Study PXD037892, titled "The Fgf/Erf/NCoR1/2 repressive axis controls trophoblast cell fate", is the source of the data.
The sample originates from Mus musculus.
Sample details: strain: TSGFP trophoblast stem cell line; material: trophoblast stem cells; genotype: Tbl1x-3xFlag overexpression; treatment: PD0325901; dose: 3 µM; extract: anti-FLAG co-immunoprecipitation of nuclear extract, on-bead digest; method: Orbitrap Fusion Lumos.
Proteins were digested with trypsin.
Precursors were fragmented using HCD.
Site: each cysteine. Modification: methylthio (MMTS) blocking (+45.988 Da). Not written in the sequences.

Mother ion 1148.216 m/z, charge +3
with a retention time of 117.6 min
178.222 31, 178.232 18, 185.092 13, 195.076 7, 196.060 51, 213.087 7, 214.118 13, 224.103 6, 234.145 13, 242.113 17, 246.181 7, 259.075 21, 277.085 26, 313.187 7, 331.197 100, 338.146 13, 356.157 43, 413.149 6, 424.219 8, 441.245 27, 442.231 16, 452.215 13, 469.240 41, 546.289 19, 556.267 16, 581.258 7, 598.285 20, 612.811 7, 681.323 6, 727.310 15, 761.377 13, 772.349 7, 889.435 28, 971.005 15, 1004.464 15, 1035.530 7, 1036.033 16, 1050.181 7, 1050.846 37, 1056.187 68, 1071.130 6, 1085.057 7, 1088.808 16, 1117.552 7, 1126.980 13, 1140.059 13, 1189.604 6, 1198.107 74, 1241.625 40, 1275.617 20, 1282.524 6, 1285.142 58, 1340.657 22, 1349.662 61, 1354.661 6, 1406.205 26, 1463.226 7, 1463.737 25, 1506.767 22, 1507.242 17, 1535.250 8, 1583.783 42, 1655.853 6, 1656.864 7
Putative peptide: EM[Oxidation]PGSNIESSPEVEERPAVLSALDQSQSQPSK
Assignment confidence: high
Modifications: oxidation on M2
Elemental formula: C142H232N40O57S
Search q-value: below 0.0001
From protein: Serine/arginine repetitive matrix protein 2 (Srrm2, Q8BTI8)
Species: Mus musculus
Residues the ladder does not order: E1-M2, G4-S5, P11-E12, E15-R16, P17-L20, S21-A22, S26-Q27, S28-Q29, S31-K32
Matched peaks: y2 (234.145); y3 (331.197); y5 (546.289); y7 (761.377); y8 (889.435); y9 (1004.464); y10 (1117.552); y12 (1275.617); y16 (1655.853); y18 2+ (971.005); y19 2+ (1035.530); y20 2+ (1085.057); y22 2+ (1198.107); y23 2+ (1241.625); y24 2+ (1285.142); y25 2+ (1349.662); y26 2+ (1406.205); y27 2+ (1463.226); y29 2+ (1535.250); y30 2+ (1583.783); y30 3+ (1056.187); b2 (277.085); y3-H2O (313.187); y4-H2O (441.245); y4-NH3 (442.231); y22-NH3 2+ (1189.604); y25-H2O 2+ (1340.657); b2-CH4SO (213.087); b2-H2O (259.075); b4-H2O (413.149); b7-CH4SO (681.323); b7-H2O (727.310); SP internal (185.092); PGS-H2O internal (224.103); PGS internal (242.113); PGSN internal (356.157); PGSNI internal (469.240); PGSNIE internal (598.285); y19 2+ iso1 (1036.033); y27 2+ iso1 (1463.737); y16 iso1 (1656.864)